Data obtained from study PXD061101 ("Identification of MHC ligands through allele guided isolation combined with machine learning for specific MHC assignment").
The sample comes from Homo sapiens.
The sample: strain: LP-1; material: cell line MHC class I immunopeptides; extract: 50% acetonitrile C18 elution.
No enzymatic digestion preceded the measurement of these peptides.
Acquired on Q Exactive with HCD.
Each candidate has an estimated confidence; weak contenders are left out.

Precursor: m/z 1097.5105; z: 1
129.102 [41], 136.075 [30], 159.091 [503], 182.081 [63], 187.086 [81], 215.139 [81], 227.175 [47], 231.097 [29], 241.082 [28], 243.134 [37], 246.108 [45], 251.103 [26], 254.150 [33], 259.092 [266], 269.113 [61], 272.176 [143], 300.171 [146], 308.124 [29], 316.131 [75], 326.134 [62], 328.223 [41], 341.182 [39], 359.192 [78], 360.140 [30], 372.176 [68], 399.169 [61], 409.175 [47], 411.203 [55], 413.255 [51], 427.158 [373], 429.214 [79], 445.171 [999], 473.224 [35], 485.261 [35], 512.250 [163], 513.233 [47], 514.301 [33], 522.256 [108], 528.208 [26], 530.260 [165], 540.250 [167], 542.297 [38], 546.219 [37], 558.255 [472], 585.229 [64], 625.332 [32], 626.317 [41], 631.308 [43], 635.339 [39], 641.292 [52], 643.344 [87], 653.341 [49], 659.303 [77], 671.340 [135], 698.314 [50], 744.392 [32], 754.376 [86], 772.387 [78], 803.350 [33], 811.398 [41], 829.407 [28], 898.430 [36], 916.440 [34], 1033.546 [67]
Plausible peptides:
1. EEWILTGSY (secure, 99%)
Calculated monoisotopic mass: 1096.5077 Da
Precursor mass error: -4.1 ppm
Intensity explained: 73%
Bond coverage: 7 of 8
Protein: Ribosome biogenesis protein WDR12 (WDR12, Q9GZL7)
Residues: 111-119
Taxon: Homo sapiens
Order taken from the database: none
Interpreted peaks:
imm. Y	136.08
imm. W	159.09
y1+	182.08
internal-LT	215.14
internal-IL	227.18
a2+	231.10
internal-TGS	246.11
y2-H2O+	251.10
b2+	259.09
y2+	269.11
internal-WI-CO	272.18
internal-WI	300.17
y3-H2O+	308.12
internal-EW	316.13
y3+	326.13
internal-ILT	328.22
internal-LTGS	359.19
y4-H2O+	409.18
internal-EWI-H2O	411.20
internal-WIL	413.26
internal-EWI	429.21
b3+	445.17
internal-WILT	514.30
y5-H2O+	522.26
a4+	530.26
b4-H2O+	540.25
internal-EWIL	542.30
b4+	558.26
y6-H2O+	635.34
a5+	643.34
b5+	671.34
a6+	744.39
b6-H2O+	754.38
b6+	772.39
b7-H2O+	811.40
b7+	829.41
b8-H2O+	898.43
b8+	916.44